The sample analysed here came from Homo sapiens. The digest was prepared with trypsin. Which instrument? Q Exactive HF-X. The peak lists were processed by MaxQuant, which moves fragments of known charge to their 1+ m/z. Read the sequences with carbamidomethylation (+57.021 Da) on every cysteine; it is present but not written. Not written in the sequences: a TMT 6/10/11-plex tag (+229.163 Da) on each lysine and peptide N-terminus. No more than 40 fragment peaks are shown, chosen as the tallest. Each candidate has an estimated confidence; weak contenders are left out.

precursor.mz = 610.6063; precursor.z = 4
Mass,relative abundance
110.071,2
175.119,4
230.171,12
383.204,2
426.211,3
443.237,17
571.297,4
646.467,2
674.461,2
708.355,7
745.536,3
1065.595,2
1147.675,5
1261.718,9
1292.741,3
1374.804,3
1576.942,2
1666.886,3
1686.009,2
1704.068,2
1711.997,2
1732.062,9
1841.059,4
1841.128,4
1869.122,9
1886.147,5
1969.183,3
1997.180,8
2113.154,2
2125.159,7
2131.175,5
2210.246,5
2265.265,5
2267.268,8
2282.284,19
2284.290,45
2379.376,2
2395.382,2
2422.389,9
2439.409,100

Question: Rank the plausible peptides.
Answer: SKVGSTENIKHQPGGGR, firm, 99%

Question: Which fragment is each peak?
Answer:
imm. H	110.071
y1	175.119
tag ion	230.171
y5-NH3	426.211
y5	443.237
y6	571.297
a2	646.467
b2	674.461
y7	708.355
a3	745.536
b7	1147.675
b8	1261.718
y10	1292.741
b9	1374.804
y14	1666.886
a10	1704.068
b10	1732.062
a11	1841.128
b11	1869.122
a12	1969.183
b12	1997.180
parent	2439.409

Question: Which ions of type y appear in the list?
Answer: y1, y5, y6, y7, y10 and y14.